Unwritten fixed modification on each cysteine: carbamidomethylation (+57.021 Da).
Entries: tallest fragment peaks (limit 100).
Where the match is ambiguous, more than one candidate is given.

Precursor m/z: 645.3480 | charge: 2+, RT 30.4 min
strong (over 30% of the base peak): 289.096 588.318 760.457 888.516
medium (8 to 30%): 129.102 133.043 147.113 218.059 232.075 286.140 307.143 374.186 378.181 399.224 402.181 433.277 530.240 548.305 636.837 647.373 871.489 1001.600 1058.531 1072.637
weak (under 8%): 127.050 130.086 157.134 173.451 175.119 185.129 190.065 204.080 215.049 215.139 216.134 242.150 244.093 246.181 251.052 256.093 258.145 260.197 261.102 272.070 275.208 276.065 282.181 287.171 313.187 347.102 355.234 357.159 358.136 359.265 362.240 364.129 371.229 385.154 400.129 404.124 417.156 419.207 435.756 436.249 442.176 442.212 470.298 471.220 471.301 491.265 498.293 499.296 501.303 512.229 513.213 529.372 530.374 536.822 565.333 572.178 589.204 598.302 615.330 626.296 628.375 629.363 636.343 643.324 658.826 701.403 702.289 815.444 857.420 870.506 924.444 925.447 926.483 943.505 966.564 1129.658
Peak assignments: y1-H2O+ (129.102), y1-NH3+ (130.086), a1+ (133.043), y1+ (147.113), int(AL-CO) (157.134), int(AL) (185.129), a2+ (190.065), int(SK) (216.134), b2+ (218.059), int(LQ) (242.150), a3+ (261.102), y2+ (275.208), int(VDA) (286.140), int(ASK) (287.171), b3+ (289.096), int(ALQ) (313.187), int(LQI) (355.234), y3+ (362.240), a4+ (374.186), int(IVDA) (399.224), b4+ (402.181), y4+ (433.277), y8-H2O++ (435.756), y8-NH3++ (436.249), y9++ (501.303), b5-H2O+ (512.229), b5-NH3+ (513.213), b5+ (530.240), y10++ (536.822), y5+ (548.305), y11++ (565.333), a6+ (615.330), b6-NH3+ (626.296), y6-H2O+ (629.363), precursor-H2O++ (636.343), precursor-NH3++ (636.837), b6+ (643.324), y6+ (647.373), y7+ (760.457), b8+ (857.420), y8-H2O+ (870.506), y8-NH3+ (871.489), y8+ (888.516), y9+ (1001.600), y10+ (1072.637), y11+ (1129.658)
Proposed peptide: CGALQIVDASKK, secure, 99%
Modified residues: only the fixed ones
Precursor mass error: +0.4 ppm
Explained intensity: 71%
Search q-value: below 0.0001
Source protein: Pyrrolo-quinoline quinone repeat domain-containing protein (SMUL_0761, A0AA86DZ35)
Protein positions: 92-103
Taxon: Sulfurospirillum multivorans
Probably co-isolated: ACDQNLPIACK (2+, m/z 645.30): b2+ (232.075), y2+ (307.143), b3+ (347.102), y3+ (378.181), y4+ (491.265), y5+ (588.318), b5+ (589.204), y6+ (701.403), b6+ (702.289), y7+ (815.444), y8+ (943.505), y9+ (1058.531)

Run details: Organisms in this study: Sulfurospirillum multivorans and Sulfurospirillum cavolei NBRC 109482. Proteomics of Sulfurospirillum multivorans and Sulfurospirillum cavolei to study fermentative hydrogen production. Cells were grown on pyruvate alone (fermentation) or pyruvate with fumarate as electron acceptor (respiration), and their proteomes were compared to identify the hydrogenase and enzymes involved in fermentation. The sample: material: cells; extract: crude extract, short SDS gel cleanup. Cleaved with trypsin. Instrument and fragmentation method: Orbitrap Fusion, HCD.